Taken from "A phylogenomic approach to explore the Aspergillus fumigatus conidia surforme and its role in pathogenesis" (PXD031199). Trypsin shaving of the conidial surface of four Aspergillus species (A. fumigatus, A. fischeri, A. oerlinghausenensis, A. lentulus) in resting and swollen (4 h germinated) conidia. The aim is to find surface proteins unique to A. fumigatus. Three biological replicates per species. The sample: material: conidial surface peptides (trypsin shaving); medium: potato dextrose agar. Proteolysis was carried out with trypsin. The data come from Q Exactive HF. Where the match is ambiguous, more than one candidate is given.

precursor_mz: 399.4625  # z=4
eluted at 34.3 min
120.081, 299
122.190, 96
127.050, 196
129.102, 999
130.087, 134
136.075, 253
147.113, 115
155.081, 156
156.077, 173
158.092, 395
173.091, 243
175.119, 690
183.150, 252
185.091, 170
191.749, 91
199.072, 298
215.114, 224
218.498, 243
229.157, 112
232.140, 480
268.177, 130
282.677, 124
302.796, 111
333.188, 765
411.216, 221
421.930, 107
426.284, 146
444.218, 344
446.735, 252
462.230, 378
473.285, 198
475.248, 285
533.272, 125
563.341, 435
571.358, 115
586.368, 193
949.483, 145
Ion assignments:
175.12 → y1 +R
232.14 → y2 +G
333.19 → y3 +T
462.23 → y4 +E
533.27 → y5 +A
426.28 → b4
563.34 → b5 +H
411.22 → b7^2+ +EE
446.74 → b8^2+ +A
949.48 → b9 +G
475.25 → b9^2+
158.09 → y1-NH3
215.11 → y2-NH3
444.22 → y4-H2O
Peptide call: IRGVHEEAGLAETGR (prob. 0.99)
Elemental formula: C66H111N23O23
Calculated monoisotopic mass: 1593.8223 Da
Explained intensity: 50%
Bonds covered: 10 of 14
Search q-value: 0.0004
Stretches of unproven order: I1-V4